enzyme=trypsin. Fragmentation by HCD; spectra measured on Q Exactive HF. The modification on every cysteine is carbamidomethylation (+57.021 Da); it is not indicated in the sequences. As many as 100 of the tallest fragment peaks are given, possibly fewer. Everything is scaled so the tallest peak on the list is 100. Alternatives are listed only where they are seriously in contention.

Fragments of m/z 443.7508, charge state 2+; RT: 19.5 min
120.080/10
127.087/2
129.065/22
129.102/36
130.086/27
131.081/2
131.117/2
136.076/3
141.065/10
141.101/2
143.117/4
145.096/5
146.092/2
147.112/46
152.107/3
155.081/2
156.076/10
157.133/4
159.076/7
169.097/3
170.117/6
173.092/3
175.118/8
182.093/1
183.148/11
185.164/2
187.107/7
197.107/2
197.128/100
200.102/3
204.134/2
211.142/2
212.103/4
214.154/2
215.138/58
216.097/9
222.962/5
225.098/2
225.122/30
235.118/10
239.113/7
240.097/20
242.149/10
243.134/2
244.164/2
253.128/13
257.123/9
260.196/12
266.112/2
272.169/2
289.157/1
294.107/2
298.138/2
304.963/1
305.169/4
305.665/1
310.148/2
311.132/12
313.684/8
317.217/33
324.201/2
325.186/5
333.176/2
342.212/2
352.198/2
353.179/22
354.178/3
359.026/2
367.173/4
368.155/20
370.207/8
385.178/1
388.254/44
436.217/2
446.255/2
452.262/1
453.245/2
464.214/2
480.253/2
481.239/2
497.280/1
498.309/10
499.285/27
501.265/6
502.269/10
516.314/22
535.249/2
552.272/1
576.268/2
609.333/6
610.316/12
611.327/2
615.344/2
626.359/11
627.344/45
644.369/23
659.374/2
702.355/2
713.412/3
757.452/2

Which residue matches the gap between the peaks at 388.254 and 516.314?
The peaks are 128.060 apart, matching glutamine (Q) with residue mass 128.059.

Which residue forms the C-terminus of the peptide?
Lysine, symbol K.

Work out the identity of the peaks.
{"y(1)": 147.112, "y(2)": 260.196, "y(3)": 317.217, "y(4)": 388.254, "y(5)": 516.314, "y(6)": 644.369, "y(7)": 757.452, "b(2)": 243.134, "y(1)-H2O": 129.102, "y(1)-NH3": 130.086, "y(5)-NH3": 499.285, "y(6)-NH3": 627.344, "b(2)-H2O": 225.122, "b(3)-H2O": 353.179, "b(4)-H2O": 481.239, "b(5)-H2O": 552.272, "a(2)": 215.138, "int. AG": 129.065, "int. QA": 200.102, "int. LQ-CO": 214.154, "int. LQ": 242.149, "int. QQ": 257.123, "int. LQQ": 370.207, "int. QQAG": 385.178}

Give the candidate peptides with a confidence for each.
  ELQQAGLK 99%

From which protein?
Nuclear mitotic apparatus protein 1 (Numa1, E9Q7G0), residues 1640 to 1647.

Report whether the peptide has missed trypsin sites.
No missed cleavages.

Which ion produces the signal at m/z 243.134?
Peak m/z 243.134 -> b(2): the first 2 residues (EL), charge 1+.

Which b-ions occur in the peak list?
b2.